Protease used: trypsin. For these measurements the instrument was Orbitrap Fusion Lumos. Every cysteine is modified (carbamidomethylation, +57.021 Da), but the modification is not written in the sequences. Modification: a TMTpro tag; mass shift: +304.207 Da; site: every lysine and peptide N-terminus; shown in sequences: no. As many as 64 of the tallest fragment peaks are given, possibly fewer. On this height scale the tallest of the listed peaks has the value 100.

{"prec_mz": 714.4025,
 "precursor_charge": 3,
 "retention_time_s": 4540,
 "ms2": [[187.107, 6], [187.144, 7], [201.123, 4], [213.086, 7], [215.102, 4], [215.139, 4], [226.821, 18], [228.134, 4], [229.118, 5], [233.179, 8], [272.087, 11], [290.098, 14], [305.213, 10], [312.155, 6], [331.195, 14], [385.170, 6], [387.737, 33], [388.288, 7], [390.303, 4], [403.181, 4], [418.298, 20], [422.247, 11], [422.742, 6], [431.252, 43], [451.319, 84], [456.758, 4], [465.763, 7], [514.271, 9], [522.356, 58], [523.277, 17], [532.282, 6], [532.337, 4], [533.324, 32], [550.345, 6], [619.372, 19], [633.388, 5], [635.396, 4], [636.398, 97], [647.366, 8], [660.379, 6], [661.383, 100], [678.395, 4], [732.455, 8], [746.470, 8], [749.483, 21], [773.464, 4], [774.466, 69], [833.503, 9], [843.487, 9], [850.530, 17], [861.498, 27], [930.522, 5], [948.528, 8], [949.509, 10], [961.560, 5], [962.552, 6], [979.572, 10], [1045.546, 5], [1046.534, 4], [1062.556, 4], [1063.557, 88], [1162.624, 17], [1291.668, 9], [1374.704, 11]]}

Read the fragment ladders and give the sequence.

The precursor ion (m/z 714.4025, charge 3+) has a neutral mass of 2140.186 Da.

Start at 19.018 (water plus a proton) and follow the y series from the C-terminus:
y1 451.319: +432.301 = K(+304.21)
y2 522.356: +71.037 = A
y3 636.398: +114.042 = N
y4 749.483: +113.085 = L/I
y5 850.530: +101.047 = T
y6 979.572: +129.042 = perhaps E
What remains between the final y ion and the whole peptide (MH+)? 1161.62 = a gap, not read here

b series, read from the N-terminus, beginning at a proton (1.007):
b1 418.298: +417.291 = L/I with the terminal +304.21
b2 533.324: +115.026 = D
b3 661.383: +128.059 = Q
b4 774.466: +113.083 = L/I
b5 861.498: +87.032 = S
b6 948.528: +87.030 = S
b7 1063.557: +115.029 = D
b8 1162.624: +99.067 = V
b9 1291.668: +129.044 = perhaps E

Sequence with mass gaps: LDQLSSDV<129.044>TLNAK. I and L are not distinguished.

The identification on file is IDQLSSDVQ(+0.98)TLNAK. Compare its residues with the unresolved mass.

Gap 129.044 -> Q(+0.98) (129.043)
The whole peptide comes to 2140.187 Da, against 2140.186 measured.

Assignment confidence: 99%
Identified fragments:
internal-DV-CO	187.107
internal-TL-CO	187.144
internal-LS	201.123
internal-DV	215.102
internal-TL	215.139
internal-LN	228.134
internal-VQ(+0.98)	229.118
internal-SSD-H2O	272.087
internal-SSD	290.098
tag ion	305.213
a1+	390.303
internal-LSSD	403.181
b1+	418.298
y1+	451.319
y2+	522.356
b2+	533.324
y3-NH3+	619.372
a3+	633.388
y3+	636.398
b3+	661.383
y4-NH3+	732.455
a4+	746.470
y4+	749.483
b4+	774.466
y5-NH3+	833.503
b5-H2O+	843.487
y5+	850.530
b5+	861.498
b6-H2O+	930.522
b6+	948.528
y6-H2O+	961.560
y6-NH3+	962.552
y6+	979.572
b7-H2O+	1045.546
b7-NH3+	1046.534
b7+	1063.557
b8+	1162.624
b9+	1291.668
b10-H2O+	1374.704